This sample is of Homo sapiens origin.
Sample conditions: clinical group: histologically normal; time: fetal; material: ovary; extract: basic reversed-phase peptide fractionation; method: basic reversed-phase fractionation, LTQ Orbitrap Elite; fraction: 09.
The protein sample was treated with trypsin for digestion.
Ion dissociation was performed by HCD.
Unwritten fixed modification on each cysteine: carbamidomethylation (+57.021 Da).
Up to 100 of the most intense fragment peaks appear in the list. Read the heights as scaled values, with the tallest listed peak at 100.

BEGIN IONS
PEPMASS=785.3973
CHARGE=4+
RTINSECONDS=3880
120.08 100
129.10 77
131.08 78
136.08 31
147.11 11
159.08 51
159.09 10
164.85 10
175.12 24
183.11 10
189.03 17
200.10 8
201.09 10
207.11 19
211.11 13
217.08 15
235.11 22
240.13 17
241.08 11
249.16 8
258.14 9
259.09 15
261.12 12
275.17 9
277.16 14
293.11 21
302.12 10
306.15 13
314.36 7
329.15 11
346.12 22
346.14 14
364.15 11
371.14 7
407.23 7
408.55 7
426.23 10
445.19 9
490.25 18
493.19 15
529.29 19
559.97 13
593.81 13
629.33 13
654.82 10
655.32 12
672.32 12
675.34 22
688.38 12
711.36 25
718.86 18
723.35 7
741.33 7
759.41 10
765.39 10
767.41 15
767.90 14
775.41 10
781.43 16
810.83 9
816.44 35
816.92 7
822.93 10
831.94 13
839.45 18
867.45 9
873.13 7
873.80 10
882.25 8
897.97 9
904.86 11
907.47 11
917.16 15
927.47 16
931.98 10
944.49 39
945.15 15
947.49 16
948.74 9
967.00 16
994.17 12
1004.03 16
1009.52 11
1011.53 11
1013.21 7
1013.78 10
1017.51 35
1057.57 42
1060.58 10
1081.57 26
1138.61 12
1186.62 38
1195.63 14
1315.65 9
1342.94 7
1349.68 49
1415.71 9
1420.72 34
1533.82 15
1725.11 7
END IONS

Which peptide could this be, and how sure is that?
SAFSEEVNIKTAEAQLAYELQGAREQQK
Estimated probability: 99%
Competing matches: none in contention

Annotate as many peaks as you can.
ion	m/z
immonium F	120.08
y1-H2O+	129.10
a2+	131.08
immonium Y	136.08
y1+	147.11
b2+	159.08
internal-AQ	200.10
internal-AE	201.09
internal-FS-CO	207.11
internal-SE	217.08
internal-FS	235.11
internal-EE-H2O	241.08
y2-NH3+	258.14
internal-EE	259.09
y2+	275.17
internal-YE	293.11
b3+	306.15
internal-EAQ	329.15
internal-SEE	346.12
internal-FSE-H2O	346.14
internal-FSE	364.15
internal-SEEV	445.19
internal-FSEE	493.19
y9++	529.29
y10++	593.81
y11++	675.34
y5+	688.38
y6+	759.41
y13++	767.41
y7+	816.44
y14-NH3++	822.93
y23+++	873.13
y8-NH3+	927.47
y8+	944.49
y25+++	945.15
y17++	967.00
y26+++	994.17
y18++	1017.51
y9+	1057.57
y19++	1081.57
y10+	1186.62
y11+	1349.68
y12+	1420.72
y13+	1533.82

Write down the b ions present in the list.
b2 and b3.

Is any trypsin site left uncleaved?
2, after K10 and R24.